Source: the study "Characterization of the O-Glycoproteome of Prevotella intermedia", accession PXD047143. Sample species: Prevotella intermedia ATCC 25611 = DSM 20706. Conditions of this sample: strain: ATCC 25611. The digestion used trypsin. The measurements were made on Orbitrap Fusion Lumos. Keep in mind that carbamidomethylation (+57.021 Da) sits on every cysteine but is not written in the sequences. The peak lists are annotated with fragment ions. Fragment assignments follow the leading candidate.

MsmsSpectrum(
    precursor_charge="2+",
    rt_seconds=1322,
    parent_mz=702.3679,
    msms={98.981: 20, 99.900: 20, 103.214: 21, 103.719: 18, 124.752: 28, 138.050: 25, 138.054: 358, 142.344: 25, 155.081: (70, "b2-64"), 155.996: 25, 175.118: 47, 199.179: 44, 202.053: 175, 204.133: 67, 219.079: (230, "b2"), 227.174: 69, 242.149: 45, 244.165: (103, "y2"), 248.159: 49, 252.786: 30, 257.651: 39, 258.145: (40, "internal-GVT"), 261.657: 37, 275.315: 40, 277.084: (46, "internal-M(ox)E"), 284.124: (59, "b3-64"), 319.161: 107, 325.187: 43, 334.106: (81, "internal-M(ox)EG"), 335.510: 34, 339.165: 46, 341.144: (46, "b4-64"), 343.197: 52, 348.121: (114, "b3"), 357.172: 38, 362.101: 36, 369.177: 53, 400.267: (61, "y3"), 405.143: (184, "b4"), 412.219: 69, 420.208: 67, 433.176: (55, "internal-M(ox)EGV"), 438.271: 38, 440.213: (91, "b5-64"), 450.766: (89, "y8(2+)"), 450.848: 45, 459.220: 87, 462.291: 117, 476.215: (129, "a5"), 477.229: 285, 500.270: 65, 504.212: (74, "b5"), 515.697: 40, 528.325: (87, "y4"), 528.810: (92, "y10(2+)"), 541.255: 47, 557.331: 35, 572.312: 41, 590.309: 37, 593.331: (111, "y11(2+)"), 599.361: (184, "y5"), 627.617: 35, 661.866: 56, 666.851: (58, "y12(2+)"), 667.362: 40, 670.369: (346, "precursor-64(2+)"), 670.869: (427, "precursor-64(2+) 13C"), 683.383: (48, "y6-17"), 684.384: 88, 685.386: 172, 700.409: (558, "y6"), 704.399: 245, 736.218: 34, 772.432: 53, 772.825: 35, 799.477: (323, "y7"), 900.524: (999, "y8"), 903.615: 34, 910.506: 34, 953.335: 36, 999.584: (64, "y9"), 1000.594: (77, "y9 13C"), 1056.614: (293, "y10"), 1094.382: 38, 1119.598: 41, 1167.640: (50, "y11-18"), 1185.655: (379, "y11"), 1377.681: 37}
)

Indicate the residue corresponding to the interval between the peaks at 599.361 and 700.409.
They sit 101.048 apart, and that matches threonine (T) (residue mass 101.048).

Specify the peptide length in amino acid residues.
Its length is 13 residues.

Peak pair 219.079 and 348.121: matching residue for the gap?
Difference 129.042, in line with glutamate (E) (residue mass 129.043).

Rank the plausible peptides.
AM(ox)EGVTVTAQRPK (confidence 99%)

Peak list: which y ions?
y2, y3, y4, y5, y6, y7, y8, y9, y10, y11 and y12.

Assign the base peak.
The m/z 900.524 peak is y8, meaning the last 8 residues (TVTAQRPK), charge 1+.

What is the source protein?
TonB-dependent receptor (CTM62_03180, A0A2D3L5G3), residues 104 to 116; it is shared, with other genes numbering 13.